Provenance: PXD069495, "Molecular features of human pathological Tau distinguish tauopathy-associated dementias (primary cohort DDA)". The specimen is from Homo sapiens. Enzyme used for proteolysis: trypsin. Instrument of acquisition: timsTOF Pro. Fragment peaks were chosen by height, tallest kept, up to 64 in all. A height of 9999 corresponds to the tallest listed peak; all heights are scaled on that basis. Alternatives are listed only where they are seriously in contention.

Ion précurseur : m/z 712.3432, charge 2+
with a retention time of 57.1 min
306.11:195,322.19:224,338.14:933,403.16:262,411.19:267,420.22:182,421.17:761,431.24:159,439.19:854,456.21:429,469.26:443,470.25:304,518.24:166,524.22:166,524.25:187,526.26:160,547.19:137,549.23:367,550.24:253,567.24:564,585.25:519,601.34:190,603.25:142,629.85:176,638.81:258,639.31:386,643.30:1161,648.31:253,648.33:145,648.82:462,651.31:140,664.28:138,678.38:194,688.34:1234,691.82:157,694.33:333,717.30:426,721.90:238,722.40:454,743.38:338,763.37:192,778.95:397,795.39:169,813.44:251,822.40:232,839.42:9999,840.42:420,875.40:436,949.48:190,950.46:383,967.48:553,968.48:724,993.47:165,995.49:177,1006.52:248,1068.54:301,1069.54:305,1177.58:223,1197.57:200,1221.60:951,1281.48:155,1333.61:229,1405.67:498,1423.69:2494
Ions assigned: y2 +FR (322.19), y3 +F (469.26), y4 +C[Propionamide] (643.30), y6 +PV (839.42), y6²⁺ (420.22), y7 +Q (967.48), y8 +T (1068.54), y9 +E (1197.57), b5 (585.25), y6-NH3 (822.40), y7-NH3 (950.46), y8-NH3²⁺ (526.26), y10-H2O²⁺ (638.81), y10-NH3²⁺ (639.31), b3-H2O (338.14), b4-H2O (439.19), b5-H2O (567.24), b6-H2O (664.28), b7-H2O (763.37), int. PETQ (456.21), int. PVC[Propionamide]F (518.24), y8 13C (1069.54)
Best candidate: EPETQPVC[Propionamide]FFR
Est. probability: 99%
Modifications: propionamide on C8; Backbone bonds with an ion: 7 of 10; From protein: Intercellular adhesion molecule 5 (ICAM5, Q9UMF0); Location: 92-102; Organism: Homo sapiens; Neutral mass: 1422.672 Da